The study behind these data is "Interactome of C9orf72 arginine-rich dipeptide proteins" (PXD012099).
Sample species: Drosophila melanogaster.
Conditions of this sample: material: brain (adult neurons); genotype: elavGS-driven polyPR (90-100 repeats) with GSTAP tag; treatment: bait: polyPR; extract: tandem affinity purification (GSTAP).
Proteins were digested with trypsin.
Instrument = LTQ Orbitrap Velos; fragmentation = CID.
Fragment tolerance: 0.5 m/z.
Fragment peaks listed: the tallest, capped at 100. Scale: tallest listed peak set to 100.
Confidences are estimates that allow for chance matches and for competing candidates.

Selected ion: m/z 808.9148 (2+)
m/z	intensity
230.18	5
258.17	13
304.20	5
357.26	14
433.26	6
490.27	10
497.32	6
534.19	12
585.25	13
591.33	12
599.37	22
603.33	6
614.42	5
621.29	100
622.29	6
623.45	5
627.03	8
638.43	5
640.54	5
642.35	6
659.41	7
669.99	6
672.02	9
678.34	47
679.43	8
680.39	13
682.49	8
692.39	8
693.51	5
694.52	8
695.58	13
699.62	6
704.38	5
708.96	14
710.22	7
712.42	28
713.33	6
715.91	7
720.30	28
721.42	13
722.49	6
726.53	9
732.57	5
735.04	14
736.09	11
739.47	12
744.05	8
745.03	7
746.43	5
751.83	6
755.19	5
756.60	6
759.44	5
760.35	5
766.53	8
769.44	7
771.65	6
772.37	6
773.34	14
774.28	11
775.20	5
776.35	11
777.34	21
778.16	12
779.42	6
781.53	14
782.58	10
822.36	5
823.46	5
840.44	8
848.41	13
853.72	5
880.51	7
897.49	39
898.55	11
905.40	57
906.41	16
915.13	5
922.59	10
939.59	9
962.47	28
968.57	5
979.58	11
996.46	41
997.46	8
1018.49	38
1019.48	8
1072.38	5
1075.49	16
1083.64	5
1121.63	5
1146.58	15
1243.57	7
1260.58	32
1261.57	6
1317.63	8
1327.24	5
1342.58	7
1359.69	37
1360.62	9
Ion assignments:
* 304.20 = y2
* 433.26 = y3
* 534.19 = y4
* 621.29 = y5
* 720.30 = y6
* 905.40 = y8
* 1018.49 = y9
* 1146.58 = y10
* 1260.58 = y11
* 1359.69 = y12
* 680.39 = y12²⁺
* 258.17 = b2
* 357.26 = b3
* 599.37 = b5
* 712.42 = b6
* 897.49 = b8
* 996.46 = b9
* 1083.64 = b10
* 603.33 = y5-H2O
* 773.34 = y7-H2O
* 1243.57 = y11-NH3
* 1342.58 = y12-NH3
* 694.52 = b6-H2O
* 880.51 = b8-NH3
* 979.58 = b9-NH3
* 230.18 = a2
* 968.57 = a9
* 622.29 = y5 iso1
* 713.33 = b6 iso1
* 721.42 = y6 iso1
* 898.55 = b8 iso1
* 906.41 = y8 iso1
* 997.46 = b9 iso1
* 1019.48 = y9 iso1
* 1261.57 = y11 iso1
* 1360.62 = y12 iso1
Candidates:
1. [Carbamidomethyl]-TVVNQLNAVSTEER | likely, 70%
Measured neutral mass: 1615.815 Da